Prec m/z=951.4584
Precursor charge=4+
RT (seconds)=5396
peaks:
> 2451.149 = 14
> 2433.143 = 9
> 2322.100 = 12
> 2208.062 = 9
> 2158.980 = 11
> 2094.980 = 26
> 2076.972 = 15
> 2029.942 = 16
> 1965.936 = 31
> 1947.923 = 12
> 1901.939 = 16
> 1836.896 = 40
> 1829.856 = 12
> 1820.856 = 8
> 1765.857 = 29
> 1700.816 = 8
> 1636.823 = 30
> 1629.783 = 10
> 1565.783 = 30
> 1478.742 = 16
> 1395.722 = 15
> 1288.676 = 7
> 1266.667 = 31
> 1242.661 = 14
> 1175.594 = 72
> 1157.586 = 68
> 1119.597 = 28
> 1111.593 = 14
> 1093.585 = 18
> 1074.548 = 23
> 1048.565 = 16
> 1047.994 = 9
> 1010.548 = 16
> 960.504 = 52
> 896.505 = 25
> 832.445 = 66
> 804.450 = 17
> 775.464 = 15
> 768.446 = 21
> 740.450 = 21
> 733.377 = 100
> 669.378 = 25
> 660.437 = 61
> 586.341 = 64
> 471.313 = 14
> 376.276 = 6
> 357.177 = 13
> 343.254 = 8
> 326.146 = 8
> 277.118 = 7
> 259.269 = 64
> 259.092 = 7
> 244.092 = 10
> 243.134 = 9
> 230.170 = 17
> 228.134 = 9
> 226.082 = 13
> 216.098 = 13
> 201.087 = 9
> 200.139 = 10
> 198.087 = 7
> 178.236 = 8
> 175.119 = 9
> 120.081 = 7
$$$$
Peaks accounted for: 175.119: y1, 660.437: y3, 775.464: y4, 1048.565: y7, 1119.597: y8, 1266.667: y9, 1629.783: y12, 1700.816: y13, 1829.856: y14, 2029.942: y16, 2158.980: y17, 343.254: b1, 471.313: b2, 586.341: b3, 733.377: b4, 832.445: b5, 960.504: b6, 1074.548: b7, 1175.594: b8, 1288.676: b9, 1478.742: y11-CH4SO, 1565.783: y12-CH4SO, 1636.823: y13-CH4SO, 1765.857: y14-CH4SO, 1836.896: y15-CH4SO, 1965.936: y16-CH4SO, 2094.980: y17-CH4SO, 2208.062: y18-CH4SO, 2322.100: y19-CH4SO, 2451.149: y20-CH4SO, 669.378: b4-CH4SO, 768.446: b5-CH4SO, 896.505: b6-CH4SO, 1010.548: b7-CH4SO, 1111.593: b8-CH4SO, 1157.586: b8-H2O, 804.450: a5, 198.087: int. NT-H2O, 200.139: int. VQ-CO, 201.087: int. EA, 216.098: int. NT, 228.134: int. VQ, 243.134: int. IE, 244.092: int. QD, 259.092: int. EE, 277.118: int. EF, 357.177: int. IEN, 120.081: imm. F, 230.170: whole tag
Peptide: (+229.16)-LQDM(+15.99)VQNTIENIEEAEASM(+15.99)EFASGEDK(+229.16)QR
How sure: 0.99
PTMs: a TMT 6/10/11-plex tag on the N-terminus, oxidation on M4, oxidation on M19 and a TMT 6/10/11-plex tag on K27; Monoisotopic mass: 3801.8079 Da; Error: -0.9 ppm; Cleavages seen: 20 of 28; Taxon: Bacillus subtilis; Neutral mass: 3801.804 Da

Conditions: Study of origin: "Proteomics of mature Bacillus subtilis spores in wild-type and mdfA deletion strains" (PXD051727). Derived from Bacillus subtilis PY79. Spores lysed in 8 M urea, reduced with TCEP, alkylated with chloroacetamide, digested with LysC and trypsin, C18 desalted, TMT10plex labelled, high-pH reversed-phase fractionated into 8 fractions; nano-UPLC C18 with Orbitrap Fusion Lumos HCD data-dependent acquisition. The proteins underwent trypsin digestion.